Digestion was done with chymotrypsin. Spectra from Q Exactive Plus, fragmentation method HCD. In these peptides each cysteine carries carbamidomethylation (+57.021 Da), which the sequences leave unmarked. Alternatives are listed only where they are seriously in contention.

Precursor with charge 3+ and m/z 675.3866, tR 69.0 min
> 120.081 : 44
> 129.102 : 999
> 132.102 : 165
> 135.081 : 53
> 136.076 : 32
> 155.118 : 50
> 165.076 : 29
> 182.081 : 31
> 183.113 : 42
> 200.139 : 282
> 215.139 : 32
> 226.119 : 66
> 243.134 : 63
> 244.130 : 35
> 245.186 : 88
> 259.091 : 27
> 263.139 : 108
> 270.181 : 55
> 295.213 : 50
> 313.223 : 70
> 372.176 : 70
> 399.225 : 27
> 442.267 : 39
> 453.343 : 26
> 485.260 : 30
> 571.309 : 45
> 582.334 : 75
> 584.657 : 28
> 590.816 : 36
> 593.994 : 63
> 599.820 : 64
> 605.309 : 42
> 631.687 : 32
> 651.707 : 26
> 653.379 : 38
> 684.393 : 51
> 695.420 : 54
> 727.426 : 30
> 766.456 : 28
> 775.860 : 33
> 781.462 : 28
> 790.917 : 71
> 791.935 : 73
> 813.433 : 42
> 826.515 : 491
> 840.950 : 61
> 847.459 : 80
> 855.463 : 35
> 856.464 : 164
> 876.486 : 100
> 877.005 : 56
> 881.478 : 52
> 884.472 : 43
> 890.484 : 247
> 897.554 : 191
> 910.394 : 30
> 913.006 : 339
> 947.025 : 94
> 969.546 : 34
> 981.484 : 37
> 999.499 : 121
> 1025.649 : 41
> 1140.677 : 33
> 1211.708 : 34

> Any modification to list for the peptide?
No, there is none to report.

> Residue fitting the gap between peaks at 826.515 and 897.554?
Gap: 71.039 | Match: alanine (A) | Residue mass: 71.037

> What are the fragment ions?
132.10 (y1), 183.11 (b2-NH3), 200.14 (b2), 215.14 (int LE-CO), 243.13 (int LE), 244.13 (int DK), 245.19 (y2), 259.09 (int EE), 295.21 (b3-H2O), 313.22 (b3), 372.18 (int LEE), 442.27 (b4), 485.26 (int LEEI), 571.31 (b5), 582.33 (int PARASV), 590.82 (b11-H2O^2), 599.82 (b11^2), 651.71 (y18^3), 684.39 (b6), 727.43 (y14^2), 813.43 (b7), 826.52 (y8), 840.95 (b16^2), 847.46 (y16-H2O^2), 856.46 (y16^2), 881.48 (b17-H2O^2), 884.47 (b8), 890.48 (b17^2), 897.55 (y9), 913.01 (y17^2), 947.03 (b18^2), 981.48 (b9-H2O), 999.50 (b9), 1025.65 (y10), 1140.68 (y11), 1211.71 (y12)

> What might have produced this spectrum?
{"AKLEEIEADKAPARASVIL": "99%"}